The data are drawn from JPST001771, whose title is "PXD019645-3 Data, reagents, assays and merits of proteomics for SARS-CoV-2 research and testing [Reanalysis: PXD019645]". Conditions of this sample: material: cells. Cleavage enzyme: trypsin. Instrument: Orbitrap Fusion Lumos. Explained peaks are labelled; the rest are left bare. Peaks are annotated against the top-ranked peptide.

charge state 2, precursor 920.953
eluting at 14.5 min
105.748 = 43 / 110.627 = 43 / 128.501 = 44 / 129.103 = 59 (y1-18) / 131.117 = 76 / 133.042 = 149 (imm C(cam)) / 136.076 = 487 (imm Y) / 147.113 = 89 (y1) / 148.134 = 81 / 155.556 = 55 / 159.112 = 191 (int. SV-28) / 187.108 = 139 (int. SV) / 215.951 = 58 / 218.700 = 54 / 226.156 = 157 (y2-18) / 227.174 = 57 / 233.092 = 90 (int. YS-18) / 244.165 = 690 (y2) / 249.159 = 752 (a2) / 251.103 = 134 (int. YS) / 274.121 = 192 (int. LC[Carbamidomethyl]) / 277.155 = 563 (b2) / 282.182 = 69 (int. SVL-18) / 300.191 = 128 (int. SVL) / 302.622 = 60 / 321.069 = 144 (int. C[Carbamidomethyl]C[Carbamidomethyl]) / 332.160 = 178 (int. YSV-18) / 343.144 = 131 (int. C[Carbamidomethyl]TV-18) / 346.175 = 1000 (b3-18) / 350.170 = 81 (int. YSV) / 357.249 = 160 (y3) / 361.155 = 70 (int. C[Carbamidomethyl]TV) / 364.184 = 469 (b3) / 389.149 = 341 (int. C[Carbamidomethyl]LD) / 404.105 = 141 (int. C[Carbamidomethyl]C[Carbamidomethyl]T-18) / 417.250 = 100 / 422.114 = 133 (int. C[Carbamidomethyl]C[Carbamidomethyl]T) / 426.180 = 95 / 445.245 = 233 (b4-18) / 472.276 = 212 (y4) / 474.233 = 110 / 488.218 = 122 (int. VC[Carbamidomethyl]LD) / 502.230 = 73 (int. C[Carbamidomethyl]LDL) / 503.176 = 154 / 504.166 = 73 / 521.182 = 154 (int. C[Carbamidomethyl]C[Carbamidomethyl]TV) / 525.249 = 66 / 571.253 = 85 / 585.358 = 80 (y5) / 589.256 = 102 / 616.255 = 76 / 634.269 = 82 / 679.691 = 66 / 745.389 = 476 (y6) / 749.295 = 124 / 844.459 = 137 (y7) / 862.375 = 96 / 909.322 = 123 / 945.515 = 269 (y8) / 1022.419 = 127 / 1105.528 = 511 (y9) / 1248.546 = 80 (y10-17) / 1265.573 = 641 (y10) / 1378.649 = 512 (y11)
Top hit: LYSVLC[Carbamidomethyl]C[Carbamidomethyl]TVC[Carbamidomethyl]LDLPK [confident]
PTMs: carbamidomethylation on C6, carbamidomethylation on C7 and carbamidomethylation on C10
Calculated mass: 1839.8933 Da
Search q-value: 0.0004